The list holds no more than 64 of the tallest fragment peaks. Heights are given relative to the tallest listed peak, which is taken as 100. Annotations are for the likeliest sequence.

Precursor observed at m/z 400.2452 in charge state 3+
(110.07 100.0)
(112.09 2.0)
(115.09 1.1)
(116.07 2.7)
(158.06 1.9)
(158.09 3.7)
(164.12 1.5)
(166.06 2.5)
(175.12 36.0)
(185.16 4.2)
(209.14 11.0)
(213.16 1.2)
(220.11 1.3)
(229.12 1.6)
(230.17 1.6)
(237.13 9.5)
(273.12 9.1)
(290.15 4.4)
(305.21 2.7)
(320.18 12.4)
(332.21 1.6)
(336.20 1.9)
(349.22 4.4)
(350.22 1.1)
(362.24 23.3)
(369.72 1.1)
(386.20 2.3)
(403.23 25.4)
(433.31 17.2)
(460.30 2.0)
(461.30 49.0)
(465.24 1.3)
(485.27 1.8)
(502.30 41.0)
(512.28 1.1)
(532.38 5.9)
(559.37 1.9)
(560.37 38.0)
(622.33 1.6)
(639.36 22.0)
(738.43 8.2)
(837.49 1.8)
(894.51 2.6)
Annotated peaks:
| m/z | ion |
|---|---|
| 175.12 | y_1 +R |
| 290.15 | y_2 +D |
| 403.23 | y_3 +I |
| 502.30 | y_4 +V |
| 639.36 | y_5 +H |
| 320.18 | y_5^2 |
| 738.43 | y_6 +V |
| 369.72 | y_6^2 |
| 837.49 | y_7 +V |
| 362.24 | b_1 +(+304.21)-G |
| 461.30 | b_2 +V |
| 560.37 | b_3 +V |
| 349.22 | b_4^2 +H |
| 158.09 | y_1-17 |
| 273.12 | y_2-17 |
| 386.20 | y_3-17 |
| 485.27 | y_4-17 |
| 622.33 | y_5-17 |
| 433.31 | a_2 |
| 532.38 | a_3 |
| 185.16 | internal-VI-28 |
| 209.14 | internal-VH-28 |
| 213.16 | internal-VI |
| 229.12 | internal-ID |
| 237.13 | internal-VH |
| 336.20 | internal-VVH |
| 350.22 | internal-HVI |
| 465.24 | internal-HVID |
| 110.07 | immonium H |
| 112.09 | immonium R-17 |
| 305.21 | intact tag |
Best candidate: (+304.21)-GVVHVIDR - 0.99
Theoretical neutral mass: 1197.7154 Da; Precursor mass error: -1.4 ppm; Backbone bonds with an ion: 7 of 7; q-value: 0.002; Termini: one end was not made by the enzyme

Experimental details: The sample under study is from Homo sapiens. Digestion of the proteins employed trypsin. Which instrument and fragmentation? Orbitrap Exploris 480 and HCD.